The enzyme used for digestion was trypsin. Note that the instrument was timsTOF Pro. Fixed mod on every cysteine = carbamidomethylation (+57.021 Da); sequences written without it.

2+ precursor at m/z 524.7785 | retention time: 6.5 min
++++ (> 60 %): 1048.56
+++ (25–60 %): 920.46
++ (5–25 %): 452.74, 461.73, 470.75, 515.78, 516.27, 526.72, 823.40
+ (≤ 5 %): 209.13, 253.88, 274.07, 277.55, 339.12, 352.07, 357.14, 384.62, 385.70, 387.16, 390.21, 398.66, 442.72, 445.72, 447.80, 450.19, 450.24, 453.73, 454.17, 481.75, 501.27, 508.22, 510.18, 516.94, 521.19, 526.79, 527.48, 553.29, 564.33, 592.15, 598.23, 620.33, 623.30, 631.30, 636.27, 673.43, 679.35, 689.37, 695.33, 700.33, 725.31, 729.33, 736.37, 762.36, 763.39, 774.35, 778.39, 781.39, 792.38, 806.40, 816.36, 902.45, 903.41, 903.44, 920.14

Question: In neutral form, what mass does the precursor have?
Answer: 1047.542 Da. Working: subtract the proton mass 1.00728 from the m/z, then multiply by 2.

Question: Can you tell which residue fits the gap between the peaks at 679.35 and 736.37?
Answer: The spacing comes out at 57.02. That corresponds to glycine (G), residue mass 57.02.

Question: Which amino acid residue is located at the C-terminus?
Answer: Lysine [K].

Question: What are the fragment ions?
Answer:
564.33,y4
679.35,y5 +D
736.37,y6 +G
823.40,y7 +S
920.46,y8 +P
902.45,b8
903.44,y8-17
209.13,b2-17
729.33,b7-17
442.72,b8-18^2
515.78,parent-18^2
516.27,parent-17^2
1048.56,parent
357.14,int(PSGD)

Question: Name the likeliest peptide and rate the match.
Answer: KPSGDFNRK (near certain, 99%)